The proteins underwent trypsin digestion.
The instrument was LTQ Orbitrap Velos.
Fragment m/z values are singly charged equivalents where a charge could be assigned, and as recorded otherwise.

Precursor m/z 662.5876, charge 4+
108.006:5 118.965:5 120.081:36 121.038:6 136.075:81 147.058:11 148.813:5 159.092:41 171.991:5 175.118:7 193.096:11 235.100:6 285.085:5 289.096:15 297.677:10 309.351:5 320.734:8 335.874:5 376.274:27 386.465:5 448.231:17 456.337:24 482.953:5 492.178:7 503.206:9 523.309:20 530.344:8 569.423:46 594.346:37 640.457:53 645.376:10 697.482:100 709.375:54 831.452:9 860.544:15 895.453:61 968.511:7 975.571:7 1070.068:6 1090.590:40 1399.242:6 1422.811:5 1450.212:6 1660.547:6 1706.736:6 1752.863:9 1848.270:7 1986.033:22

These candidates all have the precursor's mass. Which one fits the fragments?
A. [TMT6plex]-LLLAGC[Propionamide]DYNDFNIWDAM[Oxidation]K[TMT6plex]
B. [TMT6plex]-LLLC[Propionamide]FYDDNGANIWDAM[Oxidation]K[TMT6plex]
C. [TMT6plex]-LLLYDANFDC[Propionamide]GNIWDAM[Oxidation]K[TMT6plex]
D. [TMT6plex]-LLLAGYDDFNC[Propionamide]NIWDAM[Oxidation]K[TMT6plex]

Answer: D

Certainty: confident
Peak identities:
120.081,imm F
136.075,imm Y
159.092,imm W
289.096,internal NC[Propionamide]
297.677,y3^2
376.274,y1
448.231,y5^2
456.337,b2
523.309,y2
569.423,b3
594.346,y3
640.457,b4
645.376,y4-64
697.482,b5
709.375,y4
831.452,y5-64
860.544,b6
895.453,y5
975.571,b7
1090.590,b8
1752.863,b13